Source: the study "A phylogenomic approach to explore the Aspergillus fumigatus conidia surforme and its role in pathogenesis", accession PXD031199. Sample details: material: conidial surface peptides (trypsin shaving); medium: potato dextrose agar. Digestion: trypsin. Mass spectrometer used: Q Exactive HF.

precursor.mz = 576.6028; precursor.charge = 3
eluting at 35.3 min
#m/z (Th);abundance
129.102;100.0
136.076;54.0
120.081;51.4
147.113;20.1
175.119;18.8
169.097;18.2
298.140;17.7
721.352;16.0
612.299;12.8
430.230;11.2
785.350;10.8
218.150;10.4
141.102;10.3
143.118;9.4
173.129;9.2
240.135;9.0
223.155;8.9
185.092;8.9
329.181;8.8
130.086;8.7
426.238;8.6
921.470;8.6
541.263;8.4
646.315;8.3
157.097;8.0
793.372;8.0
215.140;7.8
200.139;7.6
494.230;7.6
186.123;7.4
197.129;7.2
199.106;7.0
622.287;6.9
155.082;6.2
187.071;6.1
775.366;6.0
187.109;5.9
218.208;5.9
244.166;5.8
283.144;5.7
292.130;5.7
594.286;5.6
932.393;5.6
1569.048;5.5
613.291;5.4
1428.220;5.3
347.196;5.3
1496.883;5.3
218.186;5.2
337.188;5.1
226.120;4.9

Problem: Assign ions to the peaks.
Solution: 120.081 imm(F) | 129.102 y1-H2O | 130.086 y1-NH3 | 136.076 imm(Y) | 147.113 y1 | 187.071 b2 | 200.139 y2-H2O | 218.150 y2 | 298.140 b3-NH3 | 329.181 y3-H2O | 347.196 y3 | 426.238 int. EKPA | 430.230 y4-CH4SO | 494.230 y4 | 594.286 b6-H2O | 612.299 b6 | 622.287 y5 | 721.352 y6-CH4SO | 785.350 y6

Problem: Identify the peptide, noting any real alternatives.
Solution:
- GEKPAEPSFYQM(ox)EAK	99%